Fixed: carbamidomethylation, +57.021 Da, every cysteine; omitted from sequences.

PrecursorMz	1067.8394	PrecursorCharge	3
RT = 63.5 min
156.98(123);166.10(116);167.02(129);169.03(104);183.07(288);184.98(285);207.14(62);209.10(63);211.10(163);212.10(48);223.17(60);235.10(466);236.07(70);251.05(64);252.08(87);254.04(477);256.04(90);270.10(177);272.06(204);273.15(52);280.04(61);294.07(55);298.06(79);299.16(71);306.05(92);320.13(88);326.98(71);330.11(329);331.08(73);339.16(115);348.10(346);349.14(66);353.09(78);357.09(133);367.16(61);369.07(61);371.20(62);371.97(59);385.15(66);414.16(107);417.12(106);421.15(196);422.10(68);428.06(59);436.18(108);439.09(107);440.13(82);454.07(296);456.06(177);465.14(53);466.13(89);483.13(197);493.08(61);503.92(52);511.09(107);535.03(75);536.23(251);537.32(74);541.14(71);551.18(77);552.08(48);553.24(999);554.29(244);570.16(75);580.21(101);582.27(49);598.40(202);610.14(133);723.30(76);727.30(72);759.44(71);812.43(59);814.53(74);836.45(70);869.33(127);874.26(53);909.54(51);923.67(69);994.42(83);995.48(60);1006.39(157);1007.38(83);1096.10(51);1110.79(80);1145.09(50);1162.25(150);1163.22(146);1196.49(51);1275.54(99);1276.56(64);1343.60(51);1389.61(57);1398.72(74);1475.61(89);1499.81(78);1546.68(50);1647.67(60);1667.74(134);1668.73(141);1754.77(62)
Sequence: SSPLPSYYSPATTTTTASLIGVHGSGDPHADN
How sure: 0.90
Modifications: none | Calculated mass: 3200.4898 Da | Precursor error: +2.0 ppm | Cleavages seen: 13 of 31 | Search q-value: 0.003
Peaks accounted for:
156.98 b2-H2O+
254.04 b3-H2O+
272.06 b3+
357.09 a4+
367.16 b4-H2O+
385.15 b4+
439.09 y4-NH3+
456.06 y4+
536.23 y5-NH3+
537.32 y5-NH3+ 13C
551.18 b6-H2O+
553.24 y5+
554.29 y5+ 13C
812.43 y8+
869.33 y9+
1006.39 y10+
1007.38 y10+ 13C
1110.79 y23++
1162.25 y12+
1275.54 y13+
1276.56 y13+ 13C
1475.61 y15+
1546.68 y16+
1647.67 y17+

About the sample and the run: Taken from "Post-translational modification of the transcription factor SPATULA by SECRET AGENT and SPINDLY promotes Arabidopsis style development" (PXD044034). Source species: Arabidopsis thaliana. Sample conditions: material: inflorescence. The protease used was trypsin. Data were collected with HCD fragmentation on Orbitrap Fusion. The fragment scans are low resolution (about ±0.5 m/z).